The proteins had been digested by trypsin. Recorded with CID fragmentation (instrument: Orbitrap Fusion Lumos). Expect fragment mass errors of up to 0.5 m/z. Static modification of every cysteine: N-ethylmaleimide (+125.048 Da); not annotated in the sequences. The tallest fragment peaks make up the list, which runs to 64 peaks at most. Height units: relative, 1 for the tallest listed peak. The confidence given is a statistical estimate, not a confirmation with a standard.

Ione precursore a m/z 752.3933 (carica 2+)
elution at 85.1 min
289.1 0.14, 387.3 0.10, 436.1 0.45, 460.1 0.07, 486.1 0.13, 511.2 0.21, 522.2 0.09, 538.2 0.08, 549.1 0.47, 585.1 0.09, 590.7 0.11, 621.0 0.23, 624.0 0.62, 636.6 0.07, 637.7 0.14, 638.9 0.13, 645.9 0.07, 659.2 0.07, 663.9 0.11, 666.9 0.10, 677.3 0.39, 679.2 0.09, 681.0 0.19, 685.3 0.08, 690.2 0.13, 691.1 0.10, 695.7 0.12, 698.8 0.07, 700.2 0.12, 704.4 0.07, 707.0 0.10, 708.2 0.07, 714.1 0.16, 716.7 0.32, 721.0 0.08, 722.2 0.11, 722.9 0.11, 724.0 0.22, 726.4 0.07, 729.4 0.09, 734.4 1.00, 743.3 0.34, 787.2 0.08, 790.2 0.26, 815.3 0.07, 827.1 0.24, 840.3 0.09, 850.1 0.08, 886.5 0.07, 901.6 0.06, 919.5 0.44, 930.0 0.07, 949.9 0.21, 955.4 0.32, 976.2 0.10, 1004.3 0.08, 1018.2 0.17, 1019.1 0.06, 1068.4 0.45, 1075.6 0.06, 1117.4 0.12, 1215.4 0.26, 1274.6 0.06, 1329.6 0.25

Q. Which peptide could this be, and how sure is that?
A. AAVDEVELQIFNR
Posterior probability: 99%

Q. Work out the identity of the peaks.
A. 289.1 [y2], 436.1 [y3], 460.1 [y7^2], 486.1 [b5], 549.1 [y4], 585.1 [b6], 659.2 [y5-H2O], 677.3 [y5], 714.1 [b7], 716.7 [y12^2], 743.3 [parent-H2O^2], 790.2 [y6], 827.1 [b8], 919.5 [y7], 955.4 [b9], 1068.4 [b10], 1215.4 [b11], 1329.6 [b12]

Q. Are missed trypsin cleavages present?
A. Missed cleavages: none.

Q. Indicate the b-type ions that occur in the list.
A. b5, b6, b7, b8, b9, b10, b11 and b12.